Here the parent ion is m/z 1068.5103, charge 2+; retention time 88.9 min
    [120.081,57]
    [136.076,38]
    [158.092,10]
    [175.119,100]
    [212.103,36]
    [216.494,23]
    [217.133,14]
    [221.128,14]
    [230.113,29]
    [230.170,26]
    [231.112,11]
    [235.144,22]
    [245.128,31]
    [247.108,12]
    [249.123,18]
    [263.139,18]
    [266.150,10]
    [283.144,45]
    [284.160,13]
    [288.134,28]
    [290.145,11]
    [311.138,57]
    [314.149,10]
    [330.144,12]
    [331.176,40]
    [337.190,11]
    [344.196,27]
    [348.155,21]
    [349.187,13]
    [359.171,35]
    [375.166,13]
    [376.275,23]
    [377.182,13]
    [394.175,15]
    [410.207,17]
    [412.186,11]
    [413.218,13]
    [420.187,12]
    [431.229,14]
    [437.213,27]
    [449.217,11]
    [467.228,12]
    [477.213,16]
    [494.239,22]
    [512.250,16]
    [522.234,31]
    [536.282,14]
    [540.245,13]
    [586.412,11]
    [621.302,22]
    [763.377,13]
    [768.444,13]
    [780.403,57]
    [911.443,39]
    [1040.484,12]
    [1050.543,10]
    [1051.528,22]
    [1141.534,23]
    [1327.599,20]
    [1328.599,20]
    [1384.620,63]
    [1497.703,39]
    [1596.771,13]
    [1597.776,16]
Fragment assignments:
  120.081 Imm-F
  136.076 Imm-Y
  158.092 y(1)-NH3
  175.119 y(1)
  212.103 b(3)-H2O
  217.133 PF-CO internal
  221.128 TF-CO internal
  230.113 b(3)
  231.112 TF-H2O internal
  235.144 YV-CO internal
  245.128 PF internal
  249.123 TF internal
  263.139 YV internal
  283.144 FY-CO internal
  290.145 y(2)
  311.138 FY internal
  344.196 PFV internal
  349.187 a(4)
  359.171 b(4)-H2O
  377.182 b(4)
  394.175 TFY-H2O internal
  410.207 FYV internal
  412.186 TFY internal
  420.187 y(3)-NH3
  437.213 y(3)
  512.250 a(5)
  522.234 b(5)-H2O
  536.282 y(4)
  540.245 b(5)
  621.302 b(6)-H2O
  763.377 y(6)-NH3
  780.403 y(6)
  911.443 y(7)
  1040.484 y(8)
  1141.534 y(9)
  1327.599 y(11)
  1328.599 y(11) M+1
  1384.620 y(12)
  1497.703 y(13)
  1596.771 y(14)
  1597.776 y(14) M+1
Assignment: AGTFYVLGGETEMPFVFDR
Estimated confidence: 99%
Modifications: none | Monoisotopic mass: 2135.0034 Da | Error: +1.2 ppm | Bond coverage: 14 of 18 | Source protein: Hemocyanin type 1 (A0A7R6RYX0) | Location: 1601-1619 | Residues whose order the peaks leave open: A1-T3, G9-E10, P14-F15

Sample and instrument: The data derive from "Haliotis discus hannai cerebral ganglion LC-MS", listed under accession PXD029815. The sample is from Haliotis discus hannai. Experimental condition: run type: fraction series; material: cerebral ganglion; time of day: 00:00 (group D) and 12:00 (group L) mixed in TMT set. Proteins were subjected to digestion with trypsin. MS instrument: LTQ FT | fragmentation: HCD.